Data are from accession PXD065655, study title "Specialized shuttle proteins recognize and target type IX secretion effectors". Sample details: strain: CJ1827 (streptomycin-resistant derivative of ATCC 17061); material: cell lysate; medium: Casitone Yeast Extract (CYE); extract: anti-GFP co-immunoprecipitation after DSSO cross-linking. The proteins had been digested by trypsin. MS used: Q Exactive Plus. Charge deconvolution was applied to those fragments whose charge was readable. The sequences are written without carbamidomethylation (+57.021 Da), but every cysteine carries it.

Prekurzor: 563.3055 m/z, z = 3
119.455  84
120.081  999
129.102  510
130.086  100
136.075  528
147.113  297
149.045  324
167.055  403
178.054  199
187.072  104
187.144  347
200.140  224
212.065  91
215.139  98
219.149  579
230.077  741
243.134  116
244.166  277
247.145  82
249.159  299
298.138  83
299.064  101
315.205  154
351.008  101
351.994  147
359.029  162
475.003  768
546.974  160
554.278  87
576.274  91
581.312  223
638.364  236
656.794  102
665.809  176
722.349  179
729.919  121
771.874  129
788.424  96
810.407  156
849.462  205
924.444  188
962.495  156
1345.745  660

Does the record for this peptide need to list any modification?
The answer is no.

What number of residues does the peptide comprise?
15 residues.

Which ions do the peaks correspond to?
{"y1": 147.11, "y2": 244.17, "y3": 315.21, "y8": 962.50, "y10 2+": 581.31, "y12": 1345.75, "y13 2+": 729.92, "b2": 230.08, "y1-H2O": 129.10, "y1-NH3": 130.09, "b2-H2O": 212.07, "Imm-F": 120.08}

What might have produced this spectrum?
DNLALAKEQFKDAPK
Chance of being right: 0.99